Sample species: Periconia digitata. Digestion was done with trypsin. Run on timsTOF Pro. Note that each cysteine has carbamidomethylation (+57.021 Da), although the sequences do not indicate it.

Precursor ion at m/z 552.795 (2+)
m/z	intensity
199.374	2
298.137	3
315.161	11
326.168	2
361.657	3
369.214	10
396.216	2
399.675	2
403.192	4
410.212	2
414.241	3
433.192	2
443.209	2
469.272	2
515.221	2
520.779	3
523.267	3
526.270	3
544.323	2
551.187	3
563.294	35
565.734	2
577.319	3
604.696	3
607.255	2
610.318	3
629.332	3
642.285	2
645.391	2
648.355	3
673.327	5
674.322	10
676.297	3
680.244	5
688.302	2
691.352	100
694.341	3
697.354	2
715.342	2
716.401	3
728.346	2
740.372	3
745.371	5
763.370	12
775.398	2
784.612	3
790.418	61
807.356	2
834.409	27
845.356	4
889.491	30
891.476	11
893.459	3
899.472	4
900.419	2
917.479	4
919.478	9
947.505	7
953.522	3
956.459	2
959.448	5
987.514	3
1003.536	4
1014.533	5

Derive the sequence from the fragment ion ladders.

The precursor m/z of 552.795 at charge 2+ translates to a neutral mass of 1103.575 Da.

y fragments, read from the C-terminus, starting with one water and one proton (19.018):
y 563.294: +544.276 = residues not identified by this step
y 691.352: +128.058 = Q
y 790.418: +99.066 = V
y 889.491: +99.073 = V
y 1003.536: +114.045 = N
From the last y ion to the whole peptide (MH+): 101.05 = T

b ladder as read from the N-terminus, with a proton (1.007) as the base:
b 315.161: +314.154 = tentatively Q + W, order unknown
b 414.241: +99.080 = V
b 629.332: +215.091 = tentatively N + T, or Q + S, order unknown
Gap between the last b ion and the whole peptide (MH+, less water): 457.24 = residues not identified by this step

From b 629.332, y 563.294 and the neutral mass: 87.04 = S

Together the steps give TNVVQS[457.24], with each open stretch written as its mass.

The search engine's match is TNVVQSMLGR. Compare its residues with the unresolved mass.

- MLGR: calculated 457.247, observed 457.24
Calculated mass 1103.576 Da; observed 1103.575 Da.

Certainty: near certain
Interpreted peaks:
- 563.294: y5
- 691.352: y6
- 790.418: y7
- 889.491: y8
- 1003.536: y9
- 315.161: b3
- 414.241: b4
- 629.332: b6
- 674.322: y6-NH3
- 298.137: b3-NH3